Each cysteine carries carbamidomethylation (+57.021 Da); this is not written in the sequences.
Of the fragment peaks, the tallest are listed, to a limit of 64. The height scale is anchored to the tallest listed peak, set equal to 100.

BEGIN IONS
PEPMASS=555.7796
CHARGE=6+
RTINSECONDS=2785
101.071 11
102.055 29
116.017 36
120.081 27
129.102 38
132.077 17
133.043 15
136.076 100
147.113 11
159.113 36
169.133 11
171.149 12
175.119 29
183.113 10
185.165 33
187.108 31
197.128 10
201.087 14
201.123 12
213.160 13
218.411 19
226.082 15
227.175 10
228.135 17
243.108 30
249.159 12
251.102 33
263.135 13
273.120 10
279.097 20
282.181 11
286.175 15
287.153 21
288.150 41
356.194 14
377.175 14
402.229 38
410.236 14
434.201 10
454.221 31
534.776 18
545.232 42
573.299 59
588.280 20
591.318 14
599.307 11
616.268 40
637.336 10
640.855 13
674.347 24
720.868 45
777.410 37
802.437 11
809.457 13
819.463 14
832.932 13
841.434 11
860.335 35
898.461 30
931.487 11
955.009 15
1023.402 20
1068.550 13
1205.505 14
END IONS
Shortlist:
1) RMPCAEDYLSVVLNQLCVLHEKTPVSDR [0.99]
Elemental formula: C142H233N41O45S3 | Error: -0.8 ppm | Share of listed intensity explained: 74% | Backbone bonds with an ion: 19 of 27 | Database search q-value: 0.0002 | Source protein: Albumin (ALB, P02768) | Organism: Homo sapiens | Precursor neutral mass: 3328.634 Da | Stretches of unproven order: R1-M2, P3-C4, E6-D7, L9-V12, P24-V25, S26-D27
Matched peaks: immonium Q 101.071, immonium E 102.055, immonium C(cam) 133.043, immonium Y 136.076, int SV-CO 159.113, int PV-CO 169.133, y1 175.119, int LS-H2O 183.113, int VL-CO 185.165, int SV 187.108, int PV 197.128, int AE 201.087, int LS 201.123, int VL 213.160, int LN 228.135, int NQ 243.108, int DY-CO 251.102, b4(2+) 273.120, int DY 279.097, int SVV 286.175, y5(2+) 287.153, b2 288.150, int LNQ 356.194, y3 377.175, y9(2+) 534.776, b4 545.232, y5 573.299, y10(2+) 591.318, y15(3+) 599.307, b5 616.268, y11(2+) 640.855, y6 674.347, y12(2+) 720.868, y13(2+) 777.410, y7 802.437, y14-NH3(2+) 832.932, y14(2+) 841.434, b7 860.335, y15(2+) 898.461, y8 931.487, y16(2+) 955.009, b8 1023.402, y9 1068.550, b10-H2O 1205.505

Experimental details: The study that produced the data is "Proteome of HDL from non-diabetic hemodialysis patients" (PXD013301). Sample source (organism): Homo sapiens. Sample conditions: material: HDL from plasma; clinical group: healthy control (potential kidney donor). The protease used was trypsin. The mass spectrometer used for acquisition was Q Exactive.